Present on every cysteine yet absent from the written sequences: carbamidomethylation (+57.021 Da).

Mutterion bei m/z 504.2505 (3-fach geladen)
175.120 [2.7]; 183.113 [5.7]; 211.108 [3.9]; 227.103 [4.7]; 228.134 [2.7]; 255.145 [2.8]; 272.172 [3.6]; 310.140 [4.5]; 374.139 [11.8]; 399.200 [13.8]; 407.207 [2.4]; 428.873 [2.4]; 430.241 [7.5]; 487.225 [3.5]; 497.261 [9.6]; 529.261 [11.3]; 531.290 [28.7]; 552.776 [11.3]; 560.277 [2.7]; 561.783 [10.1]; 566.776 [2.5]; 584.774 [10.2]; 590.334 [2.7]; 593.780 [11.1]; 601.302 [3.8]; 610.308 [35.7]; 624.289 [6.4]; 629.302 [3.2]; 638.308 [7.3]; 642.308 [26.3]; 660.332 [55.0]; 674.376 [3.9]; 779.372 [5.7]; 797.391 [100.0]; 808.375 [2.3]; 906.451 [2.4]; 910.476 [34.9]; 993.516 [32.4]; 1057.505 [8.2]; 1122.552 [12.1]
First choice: LNPEM(ox)IHETSAPR [firm, 99%]
Mods: oxidation on M5
Precursor mass error: +3.4 ppm
Share of listed intensity explained: 86%
Bonds covered: 11 of 12
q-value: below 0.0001
Protein: NAD/NADP octopine/nopaline dehydrogenase, alpha-helical domain-containing protein (BN1205_083830, V4ZJ48)
Protein positions: 388-400
Measured neutral mass: 1509.730 Da
Residues the ladder does not order: L1-N2
Ions assigned:
ion	m/z
y7	797.39
y6	660.33
y11-CH4SO++	610.31
y8	910.48
y9-CH4SO	993.52
y5	531.29
y11++	642.31
y7++	399.20
y10-CH4SO	1122.55
int. PEM(ox)	374.14
y9++	529.26
y10++	593.78
b10++	584.77
y10-CH4SO++	561.78
y9-CH4SO++	497.26
y9	1057.51
y4	430.24
int. PE	227.10
b2-NH3	211.11
y2	272.17
int. PEM(ox)I	487.23
y2-NH3	255.15
y1	175.12
b2	228.13

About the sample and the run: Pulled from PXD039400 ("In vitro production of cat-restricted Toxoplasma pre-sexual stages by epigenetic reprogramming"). Organisms in this study: Homo sapiens and Toxoplasma gondii RH. Sample details: strain: RH AP2XII-1 mAID / AP2XI-2 mAID; material: infected human foreskin fibroblast cells; genotype: AP2XII-1 and AP2XI-2 conditional double knockdown (auxin-inducible degron); treatment: indole-3-acetic acid (AP2 depletion); time: 48 h; medium: DMEM with 10% fetal bovine serum. Digestion: trypsin. Spectra were acquired on Q Exactive HF.